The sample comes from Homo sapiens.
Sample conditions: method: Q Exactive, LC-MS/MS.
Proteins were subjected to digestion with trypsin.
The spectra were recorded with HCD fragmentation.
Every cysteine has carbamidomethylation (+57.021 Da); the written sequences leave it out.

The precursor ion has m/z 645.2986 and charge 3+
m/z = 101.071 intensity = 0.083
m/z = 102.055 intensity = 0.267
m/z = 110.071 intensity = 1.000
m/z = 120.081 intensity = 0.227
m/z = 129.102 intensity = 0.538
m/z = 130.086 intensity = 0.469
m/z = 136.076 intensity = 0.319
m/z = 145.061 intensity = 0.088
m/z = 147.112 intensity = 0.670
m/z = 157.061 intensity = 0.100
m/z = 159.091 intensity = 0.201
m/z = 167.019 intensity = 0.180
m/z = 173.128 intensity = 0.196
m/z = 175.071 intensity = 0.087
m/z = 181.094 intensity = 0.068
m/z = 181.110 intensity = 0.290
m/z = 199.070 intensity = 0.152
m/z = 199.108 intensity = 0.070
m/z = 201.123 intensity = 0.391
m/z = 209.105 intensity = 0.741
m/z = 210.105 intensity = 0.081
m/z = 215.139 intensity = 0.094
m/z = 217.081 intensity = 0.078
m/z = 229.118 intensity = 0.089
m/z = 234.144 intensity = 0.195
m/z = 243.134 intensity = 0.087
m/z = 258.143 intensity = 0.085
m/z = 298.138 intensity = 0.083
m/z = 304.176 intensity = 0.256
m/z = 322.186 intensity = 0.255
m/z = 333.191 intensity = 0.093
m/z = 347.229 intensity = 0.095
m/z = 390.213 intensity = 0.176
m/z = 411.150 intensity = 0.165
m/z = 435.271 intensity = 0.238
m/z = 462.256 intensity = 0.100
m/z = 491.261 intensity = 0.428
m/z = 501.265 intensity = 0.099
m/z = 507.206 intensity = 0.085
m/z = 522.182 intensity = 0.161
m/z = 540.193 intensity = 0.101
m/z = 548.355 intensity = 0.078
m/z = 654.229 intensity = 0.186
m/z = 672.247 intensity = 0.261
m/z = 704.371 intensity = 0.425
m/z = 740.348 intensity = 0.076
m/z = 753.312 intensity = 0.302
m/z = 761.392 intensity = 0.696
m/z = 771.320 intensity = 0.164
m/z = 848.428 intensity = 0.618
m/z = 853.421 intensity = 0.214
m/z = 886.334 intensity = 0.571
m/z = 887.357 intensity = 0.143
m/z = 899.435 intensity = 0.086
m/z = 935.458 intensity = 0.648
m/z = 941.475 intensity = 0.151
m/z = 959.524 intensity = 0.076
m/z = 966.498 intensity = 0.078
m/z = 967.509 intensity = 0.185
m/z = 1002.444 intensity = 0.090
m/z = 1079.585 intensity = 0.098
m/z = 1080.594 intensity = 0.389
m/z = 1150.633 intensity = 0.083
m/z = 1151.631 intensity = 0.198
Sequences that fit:
- EPN(deam)SENVDISSGGGVTGWK - 0.90
- EPNSEN(deam)VDISSGGGVTGWK - 0.05
Same sequence; the site is what is uncertain.
Mass error: +2.0 ppm
Matched intensity: 55%
Cleavages seen: 11 of 18
Protein's organism: Homo sapiens
Residues whose order the peaks leave open: E1-N6, G13-V15
Fragment ions (first sequence): 147.112 y1; 333.191 y2; 390.213 y3; 491.261 y4; 704.371 y7; 761.392 y8; 848.428 y9; 935.458 y10; 672.247 b6; 771.320 b7; 886.334 b8; 129.102 y1-H2O; 130.086 y1-NH3; 411.150 b4-H2O; 540.193 b5-H2O; 654.229 b6-H2O; 753.312 b7-H2O; 102.055 a1; 199.108 a2; 145.061 int(SG); 157.061 int(SS-H2O); 173.128 int(IS-CO); 175.071 int(SS); 199.070 int(SE-H2O); 201.123 int(IS); 217.081 int(SE); 229.118 int(DI); 258.143 int(GVT); 159.091 imm(W)